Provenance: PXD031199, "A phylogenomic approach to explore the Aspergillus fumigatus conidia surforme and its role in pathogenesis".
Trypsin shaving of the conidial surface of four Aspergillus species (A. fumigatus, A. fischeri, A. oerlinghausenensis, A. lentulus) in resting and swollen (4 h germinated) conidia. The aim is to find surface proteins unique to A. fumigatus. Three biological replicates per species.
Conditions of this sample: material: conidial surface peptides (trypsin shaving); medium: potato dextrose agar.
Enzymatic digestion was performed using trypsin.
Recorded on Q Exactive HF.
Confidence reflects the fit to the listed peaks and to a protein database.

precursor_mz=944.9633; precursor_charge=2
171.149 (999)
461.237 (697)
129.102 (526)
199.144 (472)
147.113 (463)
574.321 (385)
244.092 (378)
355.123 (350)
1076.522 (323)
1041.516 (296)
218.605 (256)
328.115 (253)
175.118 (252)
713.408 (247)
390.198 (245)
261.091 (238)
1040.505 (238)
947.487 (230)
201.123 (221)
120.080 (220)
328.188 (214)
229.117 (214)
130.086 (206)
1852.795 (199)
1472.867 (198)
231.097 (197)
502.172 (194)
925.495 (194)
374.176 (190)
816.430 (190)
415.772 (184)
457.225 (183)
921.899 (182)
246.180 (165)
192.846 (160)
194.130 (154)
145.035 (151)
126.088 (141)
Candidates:
* VVEENELEMEIIANEK | 99%
PTMs: none
Calculated mass: 1887.9136 Da
Error: -0.8 ppm
Matched intensity: 58%
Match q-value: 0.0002
Measured neutral mass: 1887.912 Da
Order not fixed by the main ion series: N5-L7, M9-I11, N14-E15
Identified fragments: {"171.149": "a2", "461.237": "y4", "129.102": "y1-18", "199.144": "b2", "147.113": "y1", "574.321": "y5", "244.092": "internal EN", "1076.522": "y9", "390.198": "y3", "261.091": "internal EM", "947.487": "y8", "201.123": "internal VE-28", "328.188": "b3", "229.117": "internal VE", "130.086": "y1-17", "374.176": "internal LEM", "457.225": "b4"}